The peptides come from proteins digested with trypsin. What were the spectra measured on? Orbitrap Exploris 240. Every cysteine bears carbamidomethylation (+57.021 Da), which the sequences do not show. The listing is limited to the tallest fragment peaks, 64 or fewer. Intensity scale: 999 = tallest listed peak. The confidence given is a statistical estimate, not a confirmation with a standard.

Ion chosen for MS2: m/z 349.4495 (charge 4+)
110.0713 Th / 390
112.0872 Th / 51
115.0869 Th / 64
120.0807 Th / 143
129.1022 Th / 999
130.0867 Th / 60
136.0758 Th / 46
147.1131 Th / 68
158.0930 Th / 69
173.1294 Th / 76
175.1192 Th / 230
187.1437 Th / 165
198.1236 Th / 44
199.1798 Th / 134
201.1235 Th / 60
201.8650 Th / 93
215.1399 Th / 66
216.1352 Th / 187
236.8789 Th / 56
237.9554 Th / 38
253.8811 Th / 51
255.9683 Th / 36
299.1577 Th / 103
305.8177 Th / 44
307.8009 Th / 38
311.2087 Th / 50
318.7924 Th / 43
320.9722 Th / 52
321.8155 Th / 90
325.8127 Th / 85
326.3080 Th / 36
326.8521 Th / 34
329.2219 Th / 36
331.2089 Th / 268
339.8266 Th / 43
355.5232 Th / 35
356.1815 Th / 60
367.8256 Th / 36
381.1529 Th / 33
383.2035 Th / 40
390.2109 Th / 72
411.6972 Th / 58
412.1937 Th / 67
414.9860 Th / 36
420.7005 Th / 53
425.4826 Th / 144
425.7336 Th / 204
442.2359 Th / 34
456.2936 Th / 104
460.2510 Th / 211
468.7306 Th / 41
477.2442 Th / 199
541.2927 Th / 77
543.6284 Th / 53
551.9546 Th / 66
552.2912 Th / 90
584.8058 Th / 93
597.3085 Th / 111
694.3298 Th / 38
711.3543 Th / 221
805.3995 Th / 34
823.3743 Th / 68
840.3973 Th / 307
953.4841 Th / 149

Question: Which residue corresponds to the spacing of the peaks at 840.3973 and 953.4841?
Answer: Delta = 113.0868; match: leucine or isoleucine (L/I) (residue mass 113.0841).

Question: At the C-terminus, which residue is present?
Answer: Arginine (R).

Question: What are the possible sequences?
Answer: IISKIENHEGVR - 0.99

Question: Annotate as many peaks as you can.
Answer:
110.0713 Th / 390 [immonium H]
112.0872 Th / 51 [immonium R-NH3]
115.0869 Th / 64 [?]
120.0807 Th / 143 [?]
129.1022 Th / 999 [?]
130.0867 Th / 60 [?]
136.0758 Th / 46 [?]
147.1131 Th / 68 [?]
158.0930 Th / 69 [y1-NH3]
173.1294 Th / 76 [int. IS-CO]
175.1192 Th / 230 [y1]
187.1437 Th / 165 [?]
198.1236 Th / 44 [int. SK-H2O]
199.1798 Th / 134 [a2]
201.1235 Th / 60 [int. IS]
201.8650 Th / 93 [?]
215.1399 Th / 66 [?]
216.1352 Th / 187 [int. SK]
236.8789 Th / 56 [?]
237.9554 Th / 38 [?]
253.8811 Th / 51 [?]
255.9683 Th / 36 [?]
299.1577 Th / 103 [y5(2+)]
305.8177 Th / 44 [?]
307.8009 Th / 38 [?]
311.2087 Th / 50 [?]
318.7924 Th / 43 [?]
320.9722 Th / 52 [?]
321.8155 Th / 90 [?]
325.8127 Th / 85 [?]
326.3080 Th / 36 [?]
326.8521 Th / 34 [?]
329.2219 Th / 36 [?]
331.2089 Th / 268 [y3]
339.8266 Th / 43 [?]
355.5232 Th / 35 [?]
356.1815 Th / 60 [y6(2+)]
367.8256 Th / 36 [?]
381.1529 Th / 33 [int. ENH]
383.2035 Th / 40 [?]
390.2109 Th / 72 [y10(3+)]
411.6972 Th / 58 [y7-H2O(2+)]
412.1937 Th / 67 [y7-NH3(2+)]
414.9860 Th / 36 [?]
420.7005 Th / 53 [y7(2+)]
425.4826 Th / 144 [?]
425.7336 Th / 204 [?]
442.2359 Th / 34 [y4-H2O]
456.2936 Th / 104 [?]
460.2510 Th / 211 [y4]
468.7306 Th / 41 [y8-NH3(2+)]
477.2442 Th / 199 [y8(2+)]
541.2927 Th / 77 [y9(2+)]
543.6284 Th / 53 [?]
551.9546 Th / 66 [?]
552.2912 Th / 90 [b10-H2O(2+)]
584.8058 Th / 93 [y10(2+)]
597.3085 Th / 111 [y5]
694.3298 Th / 38 [y6-NH3]
711.3543 Th / 221 [y6]
805.3995 Th / 34 [?]
823.3743 Th / 68 [y7-NH3]
840.3973 Th / 307 [y7]
953.4841 Th / 149 [y8]